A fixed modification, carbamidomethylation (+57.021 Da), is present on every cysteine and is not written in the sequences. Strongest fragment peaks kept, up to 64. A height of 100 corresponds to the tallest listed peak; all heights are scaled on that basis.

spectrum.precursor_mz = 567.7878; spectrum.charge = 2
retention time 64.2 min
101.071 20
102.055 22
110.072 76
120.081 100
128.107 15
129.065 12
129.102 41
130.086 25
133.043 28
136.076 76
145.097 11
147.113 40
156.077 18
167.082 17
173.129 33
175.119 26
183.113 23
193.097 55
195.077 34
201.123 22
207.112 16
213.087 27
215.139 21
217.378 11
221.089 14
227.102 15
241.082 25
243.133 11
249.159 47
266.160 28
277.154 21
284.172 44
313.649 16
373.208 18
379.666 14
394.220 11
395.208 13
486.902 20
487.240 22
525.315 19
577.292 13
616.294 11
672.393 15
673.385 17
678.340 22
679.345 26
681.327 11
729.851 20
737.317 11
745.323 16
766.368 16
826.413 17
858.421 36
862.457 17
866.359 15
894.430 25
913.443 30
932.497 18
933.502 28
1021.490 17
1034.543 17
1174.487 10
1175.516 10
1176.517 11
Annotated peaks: 147.113 y1 +K, 373.208 y3 +PE, 616.294 y5 +EN, 858.421 y7 +LE, 1021.490 y8 +Y, 277.154 b2 +IY, 129.102 y1-18, 130.086 y1-17, 249.159 a2, 102.055 imm E, 136.076 imm Y
Candidate peptides:
1. IYLEENPEK [99%]
Elemental formula: C51H79N11O18; Precursor mass error: +0.5 ppm; Cleavages seen: 5 of 8; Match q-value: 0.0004; Taxon: Homo sapiens

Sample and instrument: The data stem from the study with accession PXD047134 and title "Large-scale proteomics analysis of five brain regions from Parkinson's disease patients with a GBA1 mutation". Material from Homo sapiens was analysed. Non-targeted proteomics of post-mortem brain tissue from Parkinson's disease patients with a GBA1 mutation, idiopathic Parkinson's disease patients and matched controls. The study asks how protein levels and pathways differ between these groups across five brain regions. Conditions of this sample: material: brain tissue; clinical group: idiopathic Parkinson's disease. Digestion protease: trypsin. Fragmentation: HCD; instrument: Q Exactive HF.